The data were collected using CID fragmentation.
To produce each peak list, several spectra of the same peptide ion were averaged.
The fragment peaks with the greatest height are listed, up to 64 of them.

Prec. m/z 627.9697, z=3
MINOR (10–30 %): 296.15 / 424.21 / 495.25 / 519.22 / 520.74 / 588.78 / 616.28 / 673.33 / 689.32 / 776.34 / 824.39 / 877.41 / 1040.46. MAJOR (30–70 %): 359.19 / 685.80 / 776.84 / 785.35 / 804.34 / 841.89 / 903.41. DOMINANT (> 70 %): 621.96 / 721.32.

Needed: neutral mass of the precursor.
1880.887 Da, i.e. (m/z − 1.00728) × 3.

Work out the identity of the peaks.
y3 359.19; y4 519.22; y6 689.32; y7 804.34; y8 903.41; y9 1040.46; y9++ 520.74; y12++ 685.80; y13++ 721.32; y14++ 785.35; y15++ 841.89; y16++ 877.41; y14-H2O++ 776.34; y14-NH3++ 776.84; b3-NH3 296.15; b4-NH3 424.21; b5-NH3 495.25; b8-H2O 824.39; b13-H2O++ 673.33; parent-H2O+++ 621.96

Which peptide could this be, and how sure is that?
1. QALQALGC(cam)HVDAVC(cam)PDK (99%)

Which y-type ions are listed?
y3, y4, y6, y7, y8, y9, y12, y13, y14, y15 and y16.

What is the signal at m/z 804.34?
m/z 804.34 = y7; the last 7 residues (DAVCPDK), charge 1+.